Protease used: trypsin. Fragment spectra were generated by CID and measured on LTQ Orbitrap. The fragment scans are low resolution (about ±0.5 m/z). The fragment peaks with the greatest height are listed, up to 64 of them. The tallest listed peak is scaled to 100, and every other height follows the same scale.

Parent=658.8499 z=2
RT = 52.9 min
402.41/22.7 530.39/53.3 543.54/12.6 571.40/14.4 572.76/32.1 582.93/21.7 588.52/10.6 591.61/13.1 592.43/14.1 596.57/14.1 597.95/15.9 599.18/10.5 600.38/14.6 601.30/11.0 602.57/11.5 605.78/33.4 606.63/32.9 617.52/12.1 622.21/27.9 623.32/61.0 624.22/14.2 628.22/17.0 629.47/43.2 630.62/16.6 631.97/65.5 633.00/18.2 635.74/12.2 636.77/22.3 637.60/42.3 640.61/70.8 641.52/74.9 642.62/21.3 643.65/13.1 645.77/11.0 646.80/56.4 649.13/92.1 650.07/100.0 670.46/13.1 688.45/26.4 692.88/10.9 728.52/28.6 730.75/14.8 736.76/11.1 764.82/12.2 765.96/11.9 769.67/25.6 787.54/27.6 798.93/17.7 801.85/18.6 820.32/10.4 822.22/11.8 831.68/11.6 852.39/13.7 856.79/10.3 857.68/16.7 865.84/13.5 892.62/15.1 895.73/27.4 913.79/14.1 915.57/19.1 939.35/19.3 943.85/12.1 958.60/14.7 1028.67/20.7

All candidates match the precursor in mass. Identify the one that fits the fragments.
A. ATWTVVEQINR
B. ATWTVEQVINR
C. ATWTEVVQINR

C. Count the b and y ions that match: 9 for A, 9 for B and 12 for C.

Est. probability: 99%
Identified fragments:
402.41  y3
530.39  y4
629.47  y5
728.52  y6
857.68  y7
958.60  y8
623.32  y10^2
688.45  b6
787.54  b7
915.57  b8
1028.67  b9
571.40  b5-18
670.46  b6-18
650.07  prec-18^2
630.62  y5 13C